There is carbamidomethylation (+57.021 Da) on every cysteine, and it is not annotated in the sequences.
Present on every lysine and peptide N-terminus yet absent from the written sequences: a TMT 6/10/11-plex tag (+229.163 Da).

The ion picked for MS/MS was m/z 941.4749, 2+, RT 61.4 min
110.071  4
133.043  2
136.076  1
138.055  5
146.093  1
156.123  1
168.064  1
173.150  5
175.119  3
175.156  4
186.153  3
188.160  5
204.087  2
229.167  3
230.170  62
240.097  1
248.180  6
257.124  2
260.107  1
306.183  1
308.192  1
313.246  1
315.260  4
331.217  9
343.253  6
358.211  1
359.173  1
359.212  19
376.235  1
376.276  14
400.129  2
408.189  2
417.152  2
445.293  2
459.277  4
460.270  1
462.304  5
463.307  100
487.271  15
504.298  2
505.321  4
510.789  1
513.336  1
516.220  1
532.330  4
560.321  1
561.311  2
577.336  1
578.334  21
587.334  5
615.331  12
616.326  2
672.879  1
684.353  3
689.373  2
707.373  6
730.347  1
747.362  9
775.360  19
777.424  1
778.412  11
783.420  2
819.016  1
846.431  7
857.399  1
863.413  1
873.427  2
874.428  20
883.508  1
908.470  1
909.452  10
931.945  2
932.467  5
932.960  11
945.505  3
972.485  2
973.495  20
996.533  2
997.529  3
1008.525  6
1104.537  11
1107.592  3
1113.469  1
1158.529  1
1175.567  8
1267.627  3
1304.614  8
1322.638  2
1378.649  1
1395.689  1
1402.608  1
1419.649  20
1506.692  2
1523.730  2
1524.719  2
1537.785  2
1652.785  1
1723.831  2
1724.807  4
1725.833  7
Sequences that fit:
1. EQQCVVMAEN(deam)SK: 0.99
Precursor mass error: -1.3 ppm | Explained intensity: 77% | Cleavages seen: 11 of 11 | Protein match: Plasminogen (PLG, P06868) | Residues: 77-88 | Protein's organism: Bos taurus | Neutral mass: 1880.935 Da | Order not fixed by the main ion series: none
Assignments: imm C(cam) = 133.04, whole tag = 230.17, internal QQ = 257.12, internal CV = 260.11, a1 = 331.22, internal CVV = 359.17, b1 = 359.21, y1 = 376.28, internal QQC = 417.15, y2-18 = 445.29, a2 = 459.28, y2 = 463.31, b2 = 487.27, internal QQCV = 516.22, y3-18 = 560.32, y3-17 = 561.31, y3 = 578.33, a3 = 587.33, b3 = 615.33, y4-18 = 689.37, y4 = 707.37, a4 = 747.36, b4 = 775.36, y5 = 778.41, a5 = 846.43, b5-17 = 857.40, b5 = 874.43, y6 = 909.45, precursor-18^2 = 932.47, precursor-17^2 = 932.96, a6 = 945.51, b6 = 973.50, y7 = 1008.53, b7 = 1104.54, y8 = 1107.59, b8 = 1175.57, y9 = 1267.63, b9 = 1304.61, y10-17 = 1378.65, y10 = 1395.69, b10-17 = 1402.61, b10 = 1419.65, y11 = 1523.73

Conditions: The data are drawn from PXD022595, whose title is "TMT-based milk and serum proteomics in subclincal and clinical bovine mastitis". The material is from Bos taurus. Sample details: material: serum. The proteins were cleaved with trypsin. Mass spectrometer used: Q Exactive.